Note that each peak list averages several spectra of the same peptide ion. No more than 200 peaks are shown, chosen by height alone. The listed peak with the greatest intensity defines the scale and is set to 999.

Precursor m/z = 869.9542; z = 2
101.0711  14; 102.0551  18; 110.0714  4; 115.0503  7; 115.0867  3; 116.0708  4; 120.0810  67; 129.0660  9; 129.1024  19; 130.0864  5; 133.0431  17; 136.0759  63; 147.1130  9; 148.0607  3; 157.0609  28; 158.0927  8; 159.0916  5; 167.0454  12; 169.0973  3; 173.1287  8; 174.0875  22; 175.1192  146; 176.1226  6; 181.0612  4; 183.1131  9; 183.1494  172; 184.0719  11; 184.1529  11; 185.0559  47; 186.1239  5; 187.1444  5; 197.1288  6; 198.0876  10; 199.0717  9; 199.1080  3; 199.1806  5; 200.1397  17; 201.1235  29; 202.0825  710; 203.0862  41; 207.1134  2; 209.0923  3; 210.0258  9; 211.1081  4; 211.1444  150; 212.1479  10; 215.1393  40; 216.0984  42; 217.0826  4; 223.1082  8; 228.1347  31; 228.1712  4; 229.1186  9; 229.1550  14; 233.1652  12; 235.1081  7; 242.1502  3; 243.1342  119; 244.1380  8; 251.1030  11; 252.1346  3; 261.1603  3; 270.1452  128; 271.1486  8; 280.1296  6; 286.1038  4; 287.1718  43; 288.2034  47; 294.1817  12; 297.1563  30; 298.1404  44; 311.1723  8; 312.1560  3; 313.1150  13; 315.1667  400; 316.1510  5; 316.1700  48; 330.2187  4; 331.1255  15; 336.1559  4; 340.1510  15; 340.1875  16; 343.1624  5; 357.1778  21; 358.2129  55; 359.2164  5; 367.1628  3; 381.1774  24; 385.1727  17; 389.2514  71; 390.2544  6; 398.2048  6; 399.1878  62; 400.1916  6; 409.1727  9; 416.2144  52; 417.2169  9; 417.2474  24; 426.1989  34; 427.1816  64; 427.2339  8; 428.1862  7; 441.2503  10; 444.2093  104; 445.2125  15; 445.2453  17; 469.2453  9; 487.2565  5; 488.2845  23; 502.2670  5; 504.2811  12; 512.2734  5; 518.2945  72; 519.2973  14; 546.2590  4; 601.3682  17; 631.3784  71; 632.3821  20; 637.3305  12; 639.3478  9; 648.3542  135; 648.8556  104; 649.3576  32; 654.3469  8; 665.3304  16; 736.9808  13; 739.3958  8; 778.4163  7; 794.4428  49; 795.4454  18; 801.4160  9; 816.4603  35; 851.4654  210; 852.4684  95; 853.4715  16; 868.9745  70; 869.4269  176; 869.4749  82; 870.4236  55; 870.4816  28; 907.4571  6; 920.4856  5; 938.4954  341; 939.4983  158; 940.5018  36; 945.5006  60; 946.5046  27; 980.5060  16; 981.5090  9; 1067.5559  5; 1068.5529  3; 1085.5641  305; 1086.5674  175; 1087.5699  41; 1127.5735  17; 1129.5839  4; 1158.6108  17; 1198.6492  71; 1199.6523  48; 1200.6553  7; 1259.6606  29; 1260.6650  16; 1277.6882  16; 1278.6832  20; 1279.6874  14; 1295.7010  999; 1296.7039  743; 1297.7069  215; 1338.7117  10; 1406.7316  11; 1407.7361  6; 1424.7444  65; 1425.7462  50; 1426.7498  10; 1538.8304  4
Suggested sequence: SNLEPLFSGYIETLR
Posterior probability: 0.99
Also possible: none in contention
Mods: none | Molecular formula: C79H123N19O25 | Monoisotopic mass: 1737.8938 Da | Bonds covered: 13 of 14 | From protein: Keratin, type II cuticular Hb5 (KRT85, P78386) | Taxon: Homo sapiens | Residues whose order the peaks leave open: S1-N2
Ion assignments: Imm-E at 102.06, Imm-F at 120.08, Imm-Y at 136.08, y1-NH3 at 158.09, a2 at 174.09, y1 at 175.12, y1 iso1 at 176.12, int(PL-CO) at 183.15, b2-H2O at 184.07, int(PL-CO) iso1 at 184.15, b2-NH3 at 185.06, int(TL-CO) at 187.14, int(TL-H2O) at 197.13, int(NL-CO) at 200.14, b2 at 202.08, b2 iso1 at 203.09, int(FS-CO) at 207.11, int(PL) at 211.14, int(PL) iso1 at 212.15, int(TL) at 215.14, int(NL) at 228.13, int(LF-CO) at 233.17, int(FS) at 235.11, int(LE) at 243.13, int(LE) iso1 at 244.14, int(LF) at 261.16, a3 at 287.17, y2 at 288.20, b3-H2O at 297.16, b3-NH3 at 298.14, b3 at 315.17, b3 iso1 at 316.17, int(LEP) at 340.19, int(NLE) at 357.18, int(PLF) at 358.21, int(PLF) iso1 at 359.22, y3 at 389.25, y3 iso1 at 390.25, a4 at 416.21, a4 iso1 at 417.22, b4-H2O at 426.20, b4-NH3 at 427.18, b4-NH3 iso1 at 428.19, b4 at 444.21, b4 iso1 at 445.21, int(PLFS) at 445.25, int(EPLF) at 487.26, int(PLFSG) at 502.27, y4 at 518.29, y4 iso1 at 519.30, y5 at 631.38, y5 iso1 at 632.38, y11-H2O 2+ at 639.35, y11 2+ at 648.35, y11 2+ iso1 at 648.86, y11 2+ iso2 at 649.36, b6 at 654.35, int(PLFSGY) at 665.33, y6 at 794.44, y6 iso1 at 795.45, b7 at 801.42, y7 at 851.47, y7 iso1 at 852.47, y7 iso2 at 853.47, y8-H2O at 920.49, y8 at 938.50, y8 iso1 at 939.50, y8 iso2 at 940.50, y9-H2O at 1067.56, y9-H2O iso1 at 1068.55, y9 at 1085.56, y9 iso1 at 1086.57, y9 iso2 at 1087.57, y10 at 1198.65, y10 iso1 at 1199.65, y10 iso2 at 1200.66, y11-H2O at 1277.69, y11-NH3 at 1278.68, y11-NH3 iso1 at 1279.69, y11 at 1295.70, y11 iso1 at 1296.70, y11 iso2 at 1297.71, y12-H2O at 1406.73, y12-H2O iso1 at 1407.74, y12 at 1424.74, y12 iso1 at 1425.75, y12 iso2 at 1426.75

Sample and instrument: Sample organism: Homo sapiens. Spectra were acquired by HCD fragmentation.